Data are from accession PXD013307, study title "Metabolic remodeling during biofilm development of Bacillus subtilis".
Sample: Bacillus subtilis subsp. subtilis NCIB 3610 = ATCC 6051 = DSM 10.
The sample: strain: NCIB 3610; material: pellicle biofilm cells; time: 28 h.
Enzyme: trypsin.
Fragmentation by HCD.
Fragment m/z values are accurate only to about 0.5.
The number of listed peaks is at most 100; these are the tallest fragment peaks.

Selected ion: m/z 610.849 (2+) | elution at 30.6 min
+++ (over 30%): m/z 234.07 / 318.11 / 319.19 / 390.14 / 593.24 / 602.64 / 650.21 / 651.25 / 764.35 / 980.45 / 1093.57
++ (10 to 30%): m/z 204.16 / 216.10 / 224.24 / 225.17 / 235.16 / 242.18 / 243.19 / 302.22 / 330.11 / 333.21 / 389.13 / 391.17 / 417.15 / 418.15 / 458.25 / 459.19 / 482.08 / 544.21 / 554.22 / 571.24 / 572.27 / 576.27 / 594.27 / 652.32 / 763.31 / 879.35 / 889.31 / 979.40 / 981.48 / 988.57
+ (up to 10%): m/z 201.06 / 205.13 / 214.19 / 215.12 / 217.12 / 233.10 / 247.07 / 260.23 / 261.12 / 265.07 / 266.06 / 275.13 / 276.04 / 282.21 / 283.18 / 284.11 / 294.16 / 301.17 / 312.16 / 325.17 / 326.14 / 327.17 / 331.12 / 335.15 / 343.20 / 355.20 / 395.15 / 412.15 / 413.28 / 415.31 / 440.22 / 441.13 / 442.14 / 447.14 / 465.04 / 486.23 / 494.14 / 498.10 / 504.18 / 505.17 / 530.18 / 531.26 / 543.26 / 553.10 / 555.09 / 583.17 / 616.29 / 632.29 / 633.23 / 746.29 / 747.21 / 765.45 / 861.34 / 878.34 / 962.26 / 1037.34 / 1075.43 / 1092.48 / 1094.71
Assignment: KLTDIPYGVSK - high
PTMs: none
Molecular formula: C56H93N13O17
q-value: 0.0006
Source protein: Uncharacterized peptidase YuxL (yuxL, P39839)
Protein positions: 103-113
Species: Bacillus subtilis
Neutral mass: 1219.683 Da
What each peak is: 651.25: b6-NH3; 650.21: y6; 234.07: y2; 390.14: y4; 602.64: p-NH3 2+; 242.18: b2; 979.40: y9; 571.24: b5; 763.31: y7; 652.32: b6-NH3 iso1; 391.17: y4 iso1; 458.25: b4; 554.22: b5-NH3; 333.21: y3; 441.13: b4-NH3; 543.26: a5; 553.10: y5 or b5-H2O; 633.23: y6-NH3; 440.22: b4-H2O; 632.29: y6-H2O; 326.14: b3-NH3; 878.34: y8; 214.19: a2; 1092.48: y10; 343.20: b3; 861.34: y8-NH3; 1075.43: y10-NH3; 746.29: y7-NH3; 325.17: b3-H2O